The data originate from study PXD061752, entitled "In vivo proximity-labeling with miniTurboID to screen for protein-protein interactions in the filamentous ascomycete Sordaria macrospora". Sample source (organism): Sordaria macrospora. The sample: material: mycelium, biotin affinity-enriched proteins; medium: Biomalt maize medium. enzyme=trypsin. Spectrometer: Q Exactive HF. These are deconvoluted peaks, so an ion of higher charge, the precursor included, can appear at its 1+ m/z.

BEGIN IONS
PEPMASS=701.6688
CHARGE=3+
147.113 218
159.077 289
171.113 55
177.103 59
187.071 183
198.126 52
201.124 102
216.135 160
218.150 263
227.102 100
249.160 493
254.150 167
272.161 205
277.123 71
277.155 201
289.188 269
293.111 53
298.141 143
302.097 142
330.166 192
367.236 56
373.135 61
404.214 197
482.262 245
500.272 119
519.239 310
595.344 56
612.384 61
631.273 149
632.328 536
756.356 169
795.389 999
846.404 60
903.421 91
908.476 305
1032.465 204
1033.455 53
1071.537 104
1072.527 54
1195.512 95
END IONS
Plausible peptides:
#1 DASKPEAGFEYLYLDDAAK, firm, 99%
Modifications: none
Error: +0.1 ppm
Backbone bonds with an ion: 12 of 18
Protein match: Biotin carboxylase (SMACR_09567, A0A8S8ZG96)
Position in protein: 1673-1691
Taxon: Sordaria macrospora
Precursor neutral mass: 2101.985 Da
Residues whose order the peaks leave open: D1-A2, S3-G8
Ions assigned:
147.113  y1
159.077  a2
187.071  b2
198.126  int SK-H2O
201.124  y2-NH3
216.135  int SK
218.150  y2
227.102  int PE
249.160  int YL-CO
272.161  y3-NH3
277.155  int YL
289.188  y3
298.141  int PEA
302.097  int DDA
373.135  int DDAA
404.214  y4
519.239  y5
631.273  int PEAGFE
632.328  y6
756.356  b8
795.389  y7
903.421  b9
908.476  y8
1032.465  b10
1071.537  y9